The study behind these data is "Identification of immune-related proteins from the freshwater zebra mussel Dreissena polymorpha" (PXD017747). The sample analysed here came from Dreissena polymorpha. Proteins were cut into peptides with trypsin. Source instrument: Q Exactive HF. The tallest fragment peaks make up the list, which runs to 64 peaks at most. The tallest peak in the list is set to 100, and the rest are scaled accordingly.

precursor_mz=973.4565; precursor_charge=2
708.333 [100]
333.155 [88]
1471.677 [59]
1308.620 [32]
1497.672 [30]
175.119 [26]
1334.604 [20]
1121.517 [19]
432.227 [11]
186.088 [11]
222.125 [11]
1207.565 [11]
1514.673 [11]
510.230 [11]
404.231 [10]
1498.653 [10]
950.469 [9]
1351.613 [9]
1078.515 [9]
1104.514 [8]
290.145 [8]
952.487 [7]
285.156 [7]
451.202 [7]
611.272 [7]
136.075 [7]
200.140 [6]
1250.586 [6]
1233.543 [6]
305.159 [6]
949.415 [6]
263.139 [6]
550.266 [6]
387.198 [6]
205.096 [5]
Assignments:
y1	175.12
y2	290.15
y4	510.23
y5	611.27
y6	708.33
y9	1121.52
y10	1250.59
y11	1351.61
y12	1514.67
b2	205.10
b3	333.16
b4	432.23
y9-NH3	1104.51
y10-NH3	1233.54
y11-NH3	1334.60
y12-NH3	1497.67
a3	305.16
a4	404.23
internal-GQ	186.09
internal-VY	263.14
internal-GQV	285.16
Imm-Y	136.08
Leading candidate: FGQVYTEQNK(carb)PTGYDR [50%]
Measured neutral mass: 1944.898 Da